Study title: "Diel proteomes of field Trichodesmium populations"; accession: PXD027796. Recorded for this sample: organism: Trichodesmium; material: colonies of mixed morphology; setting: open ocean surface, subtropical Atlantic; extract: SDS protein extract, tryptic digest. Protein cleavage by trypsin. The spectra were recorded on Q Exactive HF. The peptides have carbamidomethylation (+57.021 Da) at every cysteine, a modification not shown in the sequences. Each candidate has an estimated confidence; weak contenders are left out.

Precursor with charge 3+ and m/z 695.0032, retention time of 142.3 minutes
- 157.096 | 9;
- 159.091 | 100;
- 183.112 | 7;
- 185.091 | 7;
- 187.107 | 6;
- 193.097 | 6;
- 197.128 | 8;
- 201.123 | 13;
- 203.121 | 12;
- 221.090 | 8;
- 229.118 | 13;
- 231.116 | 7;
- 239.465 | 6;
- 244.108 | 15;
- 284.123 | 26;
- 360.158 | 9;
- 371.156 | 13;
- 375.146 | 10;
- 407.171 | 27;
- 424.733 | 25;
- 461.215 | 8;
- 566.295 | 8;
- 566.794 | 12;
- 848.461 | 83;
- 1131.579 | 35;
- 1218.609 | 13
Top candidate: YGWMVEVSPADPSFQNKK
Match confidence: probable
Modifications: none; Formula: C95H139N23O28S; Mass error: -0.1 ppm; Intensity explained: 91%; Backbone bonds with an ion: 5 of 17; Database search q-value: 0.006; Measured neutral mass: 2081.988 Da; Order not shown by the fragments: Y1-G2, M4-V7, P9-D11, P12-K18
Matched peaks:
157.096 → SP-CO internal
159.091 → W immonium
185.091 → SP internal
187.107 → VS internal
193.097 → a2
201.123 → VE-CO internal
203.121 → MV-CO internal
221.090 → b2
229.118 → VE internal
231.116 → MV internal
244.108 → GW internal
284.123 → PAD internal
360.158 → MVE internal
371.156 → SPAD internal
375.146 → GWM internal
407.171 → b3
424.733 → y7 2+
566.295 → y10 2+
848.461 → y7
1131.579 → y10
1218.609 → y11